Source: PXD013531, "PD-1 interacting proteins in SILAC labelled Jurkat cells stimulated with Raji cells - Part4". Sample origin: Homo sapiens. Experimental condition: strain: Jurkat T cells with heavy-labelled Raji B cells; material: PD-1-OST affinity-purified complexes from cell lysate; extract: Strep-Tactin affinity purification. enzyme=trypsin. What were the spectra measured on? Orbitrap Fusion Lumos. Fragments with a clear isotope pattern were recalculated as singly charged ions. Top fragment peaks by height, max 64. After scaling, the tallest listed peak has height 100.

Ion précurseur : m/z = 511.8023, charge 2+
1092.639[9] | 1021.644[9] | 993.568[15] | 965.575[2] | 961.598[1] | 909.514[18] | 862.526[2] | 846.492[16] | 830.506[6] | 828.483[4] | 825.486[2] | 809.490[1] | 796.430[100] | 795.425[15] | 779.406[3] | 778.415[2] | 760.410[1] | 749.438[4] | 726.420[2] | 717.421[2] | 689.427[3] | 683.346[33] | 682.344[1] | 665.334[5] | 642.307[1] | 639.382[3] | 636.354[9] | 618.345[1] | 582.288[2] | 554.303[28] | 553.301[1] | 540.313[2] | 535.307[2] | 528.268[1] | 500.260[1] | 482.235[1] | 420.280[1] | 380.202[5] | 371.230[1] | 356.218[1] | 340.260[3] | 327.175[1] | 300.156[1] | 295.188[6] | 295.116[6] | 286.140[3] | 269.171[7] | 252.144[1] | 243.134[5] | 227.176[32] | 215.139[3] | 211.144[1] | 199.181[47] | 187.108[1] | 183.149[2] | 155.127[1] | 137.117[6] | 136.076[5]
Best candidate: LLLEGVENK(+8) (confident)
PTMs: a heavy SILAC label on K9; Molecular formula: C39[13C]6H79N9[15N]2O15; Precursor mass error: +0.1 ppm; Share of listed intensity explained: 68%; Bond coverage: 6 of 8; From protein: Long-chain-fatty-acid--CoA ligase 1 (ACSL1, P33121); Protein's organism: Homo sapiens; Precursor neutral mass: 1021.590 Da; Residues the ladder does not order: G5-E7
Ion assignments:
ion	m/z
y1-H2O	137.117
y1	155.127
a2	199.181
internal LE-CO	215.139
b2	227.176
internal LE	243.134
y2-NH3	252.144
y2	269.171
internal EGV	286.140
internal LEG	300.156
b3	340.260
internal LLE	356.218
y3-H2O	380.202
y5	554.303
y6-H2O	665.334
y6	683.346
y7-H2O	778.415
y7-NH3	779.406
y7	796.430
y8	909.514